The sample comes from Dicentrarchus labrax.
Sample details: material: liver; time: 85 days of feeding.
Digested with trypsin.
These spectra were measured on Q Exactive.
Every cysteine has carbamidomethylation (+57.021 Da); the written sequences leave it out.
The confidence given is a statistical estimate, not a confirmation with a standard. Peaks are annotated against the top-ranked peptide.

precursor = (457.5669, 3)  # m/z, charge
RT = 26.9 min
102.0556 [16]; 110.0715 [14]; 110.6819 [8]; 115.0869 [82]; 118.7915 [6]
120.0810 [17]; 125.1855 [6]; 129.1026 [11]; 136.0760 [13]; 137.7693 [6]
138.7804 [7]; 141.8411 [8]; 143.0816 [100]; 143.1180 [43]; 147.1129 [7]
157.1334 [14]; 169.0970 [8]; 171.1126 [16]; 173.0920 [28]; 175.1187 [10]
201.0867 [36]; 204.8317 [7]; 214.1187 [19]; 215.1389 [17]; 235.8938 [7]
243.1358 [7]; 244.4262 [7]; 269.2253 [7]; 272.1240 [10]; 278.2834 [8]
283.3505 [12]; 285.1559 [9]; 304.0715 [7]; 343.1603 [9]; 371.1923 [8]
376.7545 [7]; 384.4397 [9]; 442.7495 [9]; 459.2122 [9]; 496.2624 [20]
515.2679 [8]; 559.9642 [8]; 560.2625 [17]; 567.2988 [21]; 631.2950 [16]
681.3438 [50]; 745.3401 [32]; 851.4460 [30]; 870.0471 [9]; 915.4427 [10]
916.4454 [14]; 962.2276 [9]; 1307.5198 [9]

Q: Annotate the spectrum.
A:
143.0816  b2
115.0869  a2
681.3438  y6-CH4SO
745.3401  y6
851.4460  y8-CH4SO
567.2988  y5-CH4SO
496.2624  y4-CH4SO
214.1187  b3
560.2625  y4
631.2950  y5
102.0556  imm(E)
110.0715  imm(H)
175.1187  y1
272.1240  y4-NH3++
915.4427  y8
459.2122  y3
343.1603  b4
285.1559  GIN internal
371.1923  AEIG internal

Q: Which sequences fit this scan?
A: AAAEIGINATHM(+15.99)R
Reliability: 0.99

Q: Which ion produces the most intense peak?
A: Ion b2 is the peak at m/z 143.0816: the first 2 residues (AA), charge 1+.

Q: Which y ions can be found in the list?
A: y1, y3, y4, y5, y6 and y8.

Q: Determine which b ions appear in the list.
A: b2, b3 and b4.

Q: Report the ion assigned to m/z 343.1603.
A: That peak, m/z 343.1603, is b4: the first 4 residues (AAAE), charge 1+.